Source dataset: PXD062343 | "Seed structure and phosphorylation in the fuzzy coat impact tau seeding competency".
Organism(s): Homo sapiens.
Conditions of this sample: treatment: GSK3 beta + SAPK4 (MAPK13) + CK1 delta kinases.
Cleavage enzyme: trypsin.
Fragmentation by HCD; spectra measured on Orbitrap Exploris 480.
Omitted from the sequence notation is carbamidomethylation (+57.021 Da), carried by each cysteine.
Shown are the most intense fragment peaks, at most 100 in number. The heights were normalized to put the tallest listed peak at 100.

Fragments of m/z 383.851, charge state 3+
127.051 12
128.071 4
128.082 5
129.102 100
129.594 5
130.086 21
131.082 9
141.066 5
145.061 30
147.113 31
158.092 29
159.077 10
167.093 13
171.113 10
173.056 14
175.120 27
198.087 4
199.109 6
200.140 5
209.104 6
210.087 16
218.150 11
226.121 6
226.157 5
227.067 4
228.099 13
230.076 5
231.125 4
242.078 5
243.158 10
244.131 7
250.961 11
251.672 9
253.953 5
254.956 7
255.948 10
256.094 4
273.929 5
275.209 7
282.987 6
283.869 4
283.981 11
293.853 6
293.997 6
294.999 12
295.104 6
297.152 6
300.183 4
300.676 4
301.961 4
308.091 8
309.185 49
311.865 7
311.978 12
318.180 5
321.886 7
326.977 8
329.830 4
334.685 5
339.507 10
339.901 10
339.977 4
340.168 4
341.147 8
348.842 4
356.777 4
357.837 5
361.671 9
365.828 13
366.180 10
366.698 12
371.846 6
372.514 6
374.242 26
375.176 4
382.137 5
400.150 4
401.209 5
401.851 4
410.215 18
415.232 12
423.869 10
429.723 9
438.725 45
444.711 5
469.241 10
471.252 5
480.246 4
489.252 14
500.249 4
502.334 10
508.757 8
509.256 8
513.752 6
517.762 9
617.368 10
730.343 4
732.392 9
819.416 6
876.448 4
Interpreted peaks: y1-H2O = 129.102; y1-NH3 = 130.086; a2 = 145.061; y1 = 147.113; b2 = 173.056; y2-H2O = 200.140; y2 = 218.150; y4-NH3 2+ = 243.158; y4 2+ = 251.672; b3-H2O = 256.094; y5-H2O 2+ = 300.183; y5-NH3 2+ = 300.676; y5 2+ = 309.185; y6 2+ = 366.698; y3 = 374.242; b5-H2O = 400.150; y7-H2O 2+ = 401.209; y7 2+ = 410.215; y8-H2O 2+ = 429.723; y8 2+ = 438.725; y9-H2O 2+ = 480.246; y9 2+ = 489.252; y4 = 502.334; y10-H2O 2+ = 508.757; y10-H2O 2+ 13C = 509.256; y10 2+ = 517.762; y5 = 617.368; y6 = 732.392; y7 = 819.416; y8 = 876.448
Interpretation: DGTGSDDKK[Formyl]AK
Probability: 0.85
Other candidates: DGTGSDDK[Formyl]KAK, 0.05
The site of the modification is ambiguous.
Elemental formula: C45H76N14O21; Calculated mass: 1148.5309 Da; Matched intensity: 48%; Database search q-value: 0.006; Source protein: Microtubule-associated protein tau (MAPT, P10636); Location: 384-394; Organism: Homo sapiens; Order not fixed by the main ion series: none